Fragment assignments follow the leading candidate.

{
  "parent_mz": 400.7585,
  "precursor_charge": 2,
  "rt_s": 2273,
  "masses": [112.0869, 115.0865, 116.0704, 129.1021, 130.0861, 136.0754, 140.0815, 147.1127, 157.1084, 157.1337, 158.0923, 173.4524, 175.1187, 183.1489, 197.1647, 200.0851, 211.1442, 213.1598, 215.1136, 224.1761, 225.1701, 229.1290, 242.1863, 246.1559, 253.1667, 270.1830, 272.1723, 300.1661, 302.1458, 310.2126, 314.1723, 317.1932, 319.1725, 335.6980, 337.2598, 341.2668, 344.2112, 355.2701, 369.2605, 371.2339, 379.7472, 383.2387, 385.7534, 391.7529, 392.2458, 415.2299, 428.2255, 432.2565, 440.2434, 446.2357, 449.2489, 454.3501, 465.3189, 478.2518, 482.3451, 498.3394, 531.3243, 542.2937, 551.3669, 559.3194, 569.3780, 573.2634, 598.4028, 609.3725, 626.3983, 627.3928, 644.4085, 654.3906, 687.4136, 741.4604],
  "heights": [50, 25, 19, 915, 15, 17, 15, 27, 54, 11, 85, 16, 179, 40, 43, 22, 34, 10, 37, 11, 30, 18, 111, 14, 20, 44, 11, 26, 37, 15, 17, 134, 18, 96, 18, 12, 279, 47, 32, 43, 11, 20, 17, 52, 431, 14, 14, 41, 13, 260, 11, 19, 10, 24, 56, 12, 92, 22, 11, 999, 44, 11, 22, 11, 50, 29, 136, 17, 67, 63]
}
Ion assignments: y1 (175.1187); y3 (319.1725); y4 (432.2565); y5 (531.3243); y6 (644.4085); b3 (369.2605); b4 (482.3451); b5 (569.3780); b6 (626.3983); y1-H2O (157.1084); y1-NH3 (158.0923); y2-NH3 (215.1136); y3-NH3 (302.1458); y4-NH3 (415.2299); b2-NH3 (253.1667); b4-NH3 (465.3189); b5-H2O (551.3669); b6-NH3 (609.3725); a3 (341.2668); a4 (454.3501); a6 (598.4028); precursor-H2O 2+ (391.7529); precursor-NH3 2+ (392.2458); imm R-NH3 (112.0869)
Hits:
#1 RLVLSGR | 0.99
Modified residues: none | Elemental formula: C34H65N13O9 | Mass error: -0.5 ppm | Bonds covered: 6 of 6 | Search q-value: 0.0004 | Residues the ladder does not order: none
Likely interfering peptide: LKLEAAR (2+, m/z 400.75): b2 (242.1863); y2 (246.1559); y3 (317.1932); b3 (355.2701); y4 (446.2357); y5 (559.3194); y6 (687.4136)

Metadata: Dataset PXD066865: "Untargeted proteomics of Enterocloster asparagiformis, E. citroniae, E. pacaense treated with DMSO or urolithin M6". Recorded for this sample: material: cell lysate; treatment: vehicle (DMSO); time: 4 h. The enzyme used for digestion was trypsin. For these measurements the instrument was Orbitrap Fusion.